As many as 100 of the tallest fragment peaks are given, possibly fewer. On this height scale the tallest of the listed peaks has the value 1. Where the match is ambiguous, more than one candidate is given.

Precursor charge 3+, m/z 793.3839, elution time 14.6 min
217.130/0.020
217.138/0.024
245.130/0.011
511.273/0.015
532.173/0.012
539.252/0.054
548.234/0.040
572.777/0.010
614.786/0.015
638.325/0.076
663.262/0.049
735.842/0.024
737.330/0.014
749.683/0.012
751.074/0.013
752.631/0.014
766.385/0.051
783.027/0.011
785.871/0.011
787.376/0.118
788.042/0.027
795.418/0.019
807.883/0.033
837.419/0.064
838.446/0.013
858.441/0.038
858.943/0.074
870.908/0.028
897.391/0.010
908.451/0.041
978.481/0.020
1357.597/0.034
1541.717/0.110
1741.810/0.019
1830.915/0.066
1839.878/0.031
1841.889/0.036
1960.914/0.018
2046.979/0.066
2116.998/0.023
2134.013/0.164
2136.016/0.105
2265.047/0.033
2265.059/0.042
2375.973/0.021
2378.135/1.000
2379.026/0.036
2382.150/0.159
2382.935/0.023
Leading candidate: IMSSEDPGRPASEIAAQVNYSR
Confidence: 99%
Not ruled out: none found
Precursor mass error: -1.4 ppm; Matched intensity: 77%; Cleavages seen: 13 of 21; From protein: Fibronectin type-III domain-containing protein (Amuc_1593, B2ULM6); Protein positions: 332-353; Organism: Akkermansia muciniphila; Measured neutral mass: 2377.130 Da; Order not fixed by the main ion series: S4-E5, P7-S12, N19-Y20, S21-R22
Marked peaks: 2378.135 is precursor, 2134.013 is y20, 787.376 is precursor-H2O+++, 1541.717 is b15, 638.325 is y5, 858.943 is y16++ isotope, 2046.979 is y19, 1830.915 is y17, 837.419 is y7, 539.252 is y4, 766.385 is y6, 663.262 is b6, 2265.059 is y21, 908.451 is y8, 548.234 is b5, 858.441 is y16++, 1357.597 is b13, 1839.878 is b18, 870.908 is b17++, 217.138 is a2, 735.842 is b14++, 2116.998 is b20, 511.273 is y9++, 614.786 is b12++, 245.130 is b2

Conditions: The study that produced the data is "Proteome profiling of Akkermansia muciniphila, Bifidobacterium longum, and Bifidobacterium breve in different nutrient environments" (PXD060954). Species sampled: Akkermansia muciniphila ATCC BAA-835. Sample details: strain: ATCC BAA-835; treatment: monoculture; medium: BHI base medium; material: cell pellet; time: 24 h. The proteins had been digested by trypsin. Analysis was carried out on timsTOF Pro.